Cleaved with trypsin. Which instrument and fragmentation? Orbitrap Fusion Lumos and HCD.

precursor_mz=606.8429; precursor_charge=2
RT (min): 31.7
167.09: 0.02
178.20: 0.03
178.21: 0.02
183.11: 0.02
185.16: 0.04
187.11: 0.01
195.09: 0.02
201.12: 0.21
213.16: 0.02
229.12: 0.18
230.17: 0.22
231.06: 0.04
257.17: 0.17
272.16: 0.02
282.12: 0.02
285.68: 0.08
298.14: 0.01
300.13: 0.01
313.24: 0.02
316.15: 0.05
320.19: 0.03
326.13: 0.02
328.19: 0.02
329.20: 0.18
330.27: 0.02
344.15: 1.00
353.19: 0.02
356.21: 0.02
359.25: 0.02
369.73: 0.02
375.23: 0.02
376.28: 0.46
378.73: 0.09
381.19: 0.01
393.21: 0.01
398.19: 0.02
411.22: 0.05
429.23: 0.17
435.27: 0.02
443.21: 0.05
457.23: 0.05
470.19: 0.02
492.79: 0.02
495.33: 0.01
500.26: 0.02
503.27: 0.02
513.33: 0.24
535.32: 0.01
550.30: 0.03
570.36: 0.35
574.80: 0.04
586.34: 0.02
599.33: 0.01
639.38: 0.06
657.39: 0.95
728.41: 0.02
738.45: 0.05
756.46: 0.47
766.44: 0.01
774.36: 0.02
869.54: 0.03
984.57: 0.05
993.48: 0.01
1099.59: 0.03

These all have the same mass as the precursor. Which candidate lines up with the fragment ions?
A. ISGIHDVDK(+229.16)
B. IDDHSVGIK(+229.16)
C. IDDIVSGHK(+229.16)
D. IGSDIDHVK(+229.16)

C

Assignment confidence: confident
Assignments:
- int(GH-CO), 167.09
- int(IV-CO), 185.16
- int(VS), 187.11
- int(GH), 195.09
- a2, 201.12
- int(IV), 213.16
- b2, 229.12
- intact tag, 230.17
- int(DD), 231.06
- int(SGH), 282.12
- a3, 316.15
- y4-H2O++, 320.19
- b3-H2O, 326.13
- int(DIV), 328.19
- y4++, 329.20
- b3, 344.15
- y1-NH3, 359.25
- y5-H2O++, 369.73
- y1, 376.28
- y5++, 378.73
- int(VSGH), 381.19
- a4, 429.23
- y6++, 435.27
- int(DDIV), 443.21
- b4, 457.23
- y7++, 492.79
- y2-H2O, 495.33
- y2, 513.33
- y8++, 550.30
- y3, 570.36
- y4-H2O, 639.38
- y4, 657.39
- y5-H2O, 738.45
- y5, 756.46
- y6, 869.54
- y7, 984.57
- y8, 1099.59